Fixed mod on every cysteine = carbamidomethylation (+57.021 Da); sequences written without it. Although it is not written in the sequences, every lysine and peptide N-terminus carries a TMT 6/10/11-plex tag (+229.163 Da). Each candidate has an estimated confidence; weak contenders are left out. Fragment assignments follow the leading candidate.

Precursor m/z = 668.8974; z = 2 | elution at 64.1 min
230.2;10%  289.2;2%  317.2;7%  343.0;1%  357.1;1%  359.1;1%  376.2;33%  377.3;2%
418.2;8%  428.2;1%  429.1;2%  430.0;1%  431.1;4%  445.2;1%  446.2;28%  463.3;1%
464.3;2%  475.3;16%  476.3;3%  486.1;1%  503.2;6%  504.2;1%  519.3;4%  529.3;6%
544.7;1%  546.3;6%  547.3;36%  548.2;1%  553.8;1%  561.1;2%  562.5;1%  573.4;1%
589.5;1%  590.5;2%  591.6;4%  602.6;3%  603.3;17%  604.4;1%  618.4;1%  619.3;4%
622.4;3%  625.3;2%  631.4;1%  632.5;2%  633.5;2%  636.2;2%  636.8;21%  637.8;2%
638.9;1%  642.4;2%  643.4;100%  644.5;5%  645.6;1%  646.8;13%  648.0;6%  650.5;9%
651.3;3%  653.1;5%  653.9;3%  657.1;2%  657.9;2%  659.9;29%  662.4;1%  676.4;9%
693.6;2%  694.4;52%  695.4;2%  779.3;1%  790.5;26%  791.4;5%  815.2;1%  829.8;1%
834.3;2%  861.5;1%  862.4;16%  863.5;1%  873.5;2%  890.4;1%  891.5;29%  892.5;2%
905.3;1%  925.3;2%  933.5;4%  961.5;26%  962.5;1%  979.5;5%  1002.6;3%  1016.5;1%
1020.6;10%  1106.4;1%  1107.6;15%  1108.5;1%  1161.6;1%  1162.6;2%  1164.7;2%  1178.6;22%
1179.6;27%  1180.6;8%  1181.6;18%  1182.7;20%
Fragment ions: {"376.2": "y1 +K", "475.3": "y2 +V", "546.3": "y3 +A", "643.4": "y4 +P", "790.5": "y5 +F", "891.5": "y6 +T", "1020.6": "y7 +E", "317.2": "b1 +S", "446.2": "b2 +E", "547.3": "b3 +T", "694.4": "b4 +F", "791.4": "b5 +P", "862.4": "b6 +A", "961.5": "b7 +V", "873.5": "y6-18", "1002.6": "y7-18", "529.3": "b3-18", "676.4": "b4-18", "418.2": "a2", "519.3": "a3", "933.5": "a7", "659.9": "p-18^2", "377.3": "y1 13C", "476.3": "y2 13C", "548.2": "b3 13C", "644.5": "y4 13C", "695.4": "b4 13C", "863.5": "b6 13C", "892.5": "y6 13C", "962.5": "b7 13C"}
Hits:
1) SETFPAVK - very high
Elemental formula: C56[13C]8H103N11[15N]2O17
Calculated monoisotopic mass: 1335.7804 Da
Cleavages seen: 7 of 7
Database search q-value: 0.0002
Source protein: AP-4 complex subunit beta-1 (AP4B1, Q9Y6B7)
Protein positions: 466-473

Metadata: The sample analysed here came from Homo sapiens. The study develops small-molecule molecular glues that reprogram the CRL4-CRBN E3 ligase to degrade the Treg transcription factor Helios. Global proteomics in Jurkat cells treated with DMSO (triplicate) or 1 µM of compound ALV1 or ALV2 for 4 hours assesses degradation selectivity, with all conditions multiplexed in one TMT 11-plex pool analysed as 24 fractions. Sample details: run type: fraction series; strain: Jurkat; material: cells; health: T-cell acute lymphoblastic leukemia cell line; time: 4 hours; tmt channels: vehicle (DMSO) x3, ALV1 1 µM, ALV2 1 µM; fraction: 1. Proteins were digested with trypsin. Note that the data were acquired on Orbitrap Fusion Lumos with CID fragmentation. The fragment scans are low resolution (about ±0.5 m/z).